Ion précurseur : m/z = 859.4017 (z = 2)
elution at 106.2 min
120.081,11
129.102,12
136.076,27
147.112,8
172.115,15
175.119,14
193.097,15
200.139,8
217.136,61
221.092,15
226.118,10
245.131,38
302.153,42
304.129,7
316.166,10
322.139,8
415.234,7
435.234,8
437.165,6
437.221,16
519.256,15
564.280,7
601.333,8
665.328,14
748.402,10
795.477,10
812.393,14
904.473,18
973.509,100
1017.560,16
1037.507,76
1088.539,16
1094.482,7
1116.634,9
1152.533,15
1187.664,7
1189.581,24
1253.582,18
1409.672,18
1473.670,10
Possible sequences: {"MLGYTDPQFTELM(ox)R": "very strong"}
Molecular formula: C75H116N18O24S2
Precursor mass error: +2.2 ppm
Precursor neutral mass: 1716.789 Da
Order taken from the database: M1-L2, P7-Q8, L12-M13
Matched peaks:
120.081,11 [F immonium]
129.102,12 [?]
136.076,27 [Y immonium]
147.112,8 [?]
172.115,15 [?]
175.119,14 [y1]
193.097,15 [int GY-CO]
200.139,8 [?]
217.136,61 [a2]
221.092,15 [int GY]
226.118,10 [int PQ]
245.131,38 [b2]
302.153,42 [b3]
304.129,7 [int GYT-H2O]
316.166,10 [?]
322.139,8 [int GYT]
415.234,7 [?]
435.234,8 [y3]
437.165,6 [int GYTD]
437.221,16 [?]
519.256,15 [y8 2+]
564.280,7 [y4]
601.333,8 [y5-CH4SO]
665.328,14 [y5]
748.402,10 [y6-CH4SO]
795.477,10 [?]
812.393,14 [y6]
904.473,18 [?]
973.509,100 [y8-CH4SO]
1017.560,16 [?]
1037.507,76 [y8]
1088.539,16 [y9-CH4SO]
1094.482,7 [?]
1116.634,9 [?]
1152.533,15 [y9]
1187.664,7 [?]
1189.581,24 [y10-CH4SO]
1253.582,18 [y10]
1409.672,18 [y12-CH4SO]
1473.670,10 [y12]

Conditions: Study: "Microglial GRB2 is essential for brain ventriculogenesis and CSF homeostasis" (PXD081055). Origin (species): Mus musculus. Recorded for this sample: material: whole brain; genotype: wild type (Grb2 fl/fl control). Enzyme used for proteolysis: trypsin. Tandem mass spectra were obtained on Q Exactive Plus by means of HCD fragmentation.